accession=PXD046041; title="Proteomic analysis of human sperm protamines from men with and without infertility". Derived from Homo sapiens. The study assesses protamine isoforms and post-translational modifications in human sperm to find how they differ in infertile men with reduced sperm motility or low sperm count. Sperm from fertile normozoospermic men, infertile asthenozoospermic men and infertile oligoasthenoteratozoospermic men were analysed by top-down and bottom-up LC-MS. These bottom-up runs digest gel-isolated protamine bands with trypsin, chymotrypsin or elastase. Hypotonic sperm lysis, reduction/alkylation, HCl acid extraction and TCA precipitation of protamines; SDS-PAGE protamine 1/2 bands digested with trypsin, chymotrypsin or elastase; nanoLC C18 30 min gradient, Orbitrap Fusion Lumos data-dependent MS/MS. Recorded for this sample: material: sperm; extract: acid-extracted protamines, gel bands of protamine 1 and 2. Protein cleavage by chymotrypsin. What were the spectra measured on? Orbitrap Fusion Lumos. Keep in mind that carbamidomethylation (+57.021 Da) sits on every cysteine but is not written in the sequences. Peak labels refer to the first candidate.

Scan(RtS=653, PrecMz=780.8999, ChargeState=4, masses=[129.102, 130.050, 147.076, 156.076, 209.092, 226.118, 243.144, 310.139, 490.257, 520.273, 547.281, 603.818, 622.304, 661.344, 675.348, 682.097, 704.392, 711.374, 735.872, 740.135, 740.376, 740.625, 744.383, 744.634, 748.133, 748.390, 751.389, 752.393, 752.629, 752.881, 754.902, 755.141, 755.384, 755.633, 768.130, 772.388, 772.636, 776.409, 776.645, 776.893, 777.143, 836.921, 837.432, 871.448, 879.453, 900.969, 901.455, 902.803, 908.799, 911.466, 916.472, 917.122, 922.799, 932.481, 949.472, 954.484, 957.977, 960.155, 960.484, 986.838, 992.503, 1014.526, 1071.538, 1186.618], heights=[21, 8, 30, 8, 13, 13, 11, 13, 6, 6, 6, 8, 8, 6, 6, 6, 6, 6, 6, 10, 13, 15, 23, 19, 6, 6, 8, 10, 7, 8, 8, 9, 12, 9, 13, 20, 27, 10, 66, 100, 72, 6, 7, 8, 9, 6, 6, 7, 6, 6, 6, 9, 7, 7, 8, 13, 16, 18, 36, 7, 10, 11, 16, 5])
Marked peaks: 147.08 = y1 | 310.14 = y2 | 752.39 = y6 | 836.92 = y14(2+) | 900.97 = y15(2+) | 957.98 = y16(2+) | 1014.53 = y17(2+) | 1071.54 = y18(2+) | 879.45 = y22(3+) | 960.16 = y24(3+) | 243.14 = b2 | 622.30 = b5 | 490.26 = b8(2+) | 547.28 = b9(2+) | 603.82 = b10(2+) | 908.80 = b23(3+) | 130.05 = y1-NH3 | 949.47 = y16-NH3(2+) | 226.12 = b2-NH3 | 901.46 = b15-H2O(2+) | 776.41 = prec-H2O(4+) | 776.65 = prec-NH3(4+) | 776.89 = prec-NH3(4+) 13C | 777.14 = prec-NH3(4+) 13C2 | 960.48 = y24(3+) 13C
Top hit: NKNQHQTKNLNQDQQHGRKANKISYQ
Reliability: high
PTMs: none; Elemental formula: C129H210N48O43; Share of listed intensity explained: 56%; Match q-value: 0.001; From protein: Semenogelin-1 (SEMG1, P04279); Protein positions: 264-289; Organism: Homo sapiens; Neutral mass: 3119.570 Da; Cleavage: one end was not made by the enzyme; Residues the ladder does not order: N1-K2, N3-Q4, Q6-K8, D13-A20, N21-I23